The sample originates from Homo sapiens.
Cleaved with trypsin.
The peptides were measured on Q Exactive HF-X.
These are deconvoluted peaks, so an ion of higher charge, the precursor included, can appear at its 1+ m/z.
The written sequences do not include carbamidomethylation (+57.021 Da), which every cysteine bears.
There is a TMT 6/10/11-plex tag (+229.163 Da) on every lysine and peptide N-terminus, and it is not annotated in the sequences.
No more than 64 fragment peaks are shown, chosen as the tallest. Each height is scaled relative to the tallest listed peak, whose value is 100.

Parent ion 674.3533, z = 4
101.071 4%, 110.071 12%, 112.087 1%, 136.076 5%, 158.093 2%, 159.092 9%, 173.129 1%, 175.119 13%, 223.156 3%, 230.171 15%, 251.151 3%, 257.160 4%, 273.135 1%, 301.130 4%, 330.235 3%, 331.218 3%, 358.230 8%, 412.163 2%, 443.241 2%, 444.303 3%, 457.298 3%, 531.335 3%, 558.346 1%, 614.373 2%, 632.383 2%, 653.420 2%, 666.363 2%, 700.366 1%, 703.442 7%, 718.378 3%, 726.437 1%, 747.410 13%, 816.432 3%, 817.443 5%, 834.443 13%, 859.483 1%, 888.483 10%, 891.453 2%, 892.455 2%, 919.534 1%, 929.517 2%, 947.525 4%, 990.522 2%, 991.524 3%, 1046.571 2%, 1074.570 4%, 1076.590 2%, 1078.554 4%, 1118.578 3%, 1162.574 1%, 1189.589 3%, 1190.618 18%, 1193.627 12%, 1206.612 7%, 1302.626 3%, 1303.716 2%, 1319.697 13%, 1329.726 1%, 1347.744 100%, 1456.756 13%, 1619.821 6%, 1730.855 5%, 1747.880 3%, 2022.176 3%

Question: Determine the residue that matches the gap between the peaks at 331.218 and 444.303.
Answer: The distance between the peaks is 113.085, which fits the residue mass of leucine or isoleucine (L/I), 113.084.

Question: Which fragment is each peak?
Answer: 101.071 = immonium Q, 110.071 = immonium H, 112.087 = immonium R-NH3, 136.076 = immonium Y, 158.093 = y1-NH3, 175.119 = y1, 230.171 = cleaved tag, 331.218 = b1, 444.303 = b2, 531.335 = b3, 614.373 = b4-H2O, 632.383 = b4, 703.442 = y4, 747.410 = b5, 816.432 = b6-H2O, 834.443 = b6, 919.534 = a7, 929.517 = b7-H2O, 947.525 = b7, 1078.554 = y7, 1189.589 = y8-NH3, 1206.612 = y8, 1319.697 = y9, 1456.756 = y10, 1619.821 = y11, 1730.855 = b13-NH3, 1747.880 = b13

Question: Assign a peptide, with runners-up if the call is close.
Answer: TLSTDSIQYHLQMEDKNGR
Certainty: 99%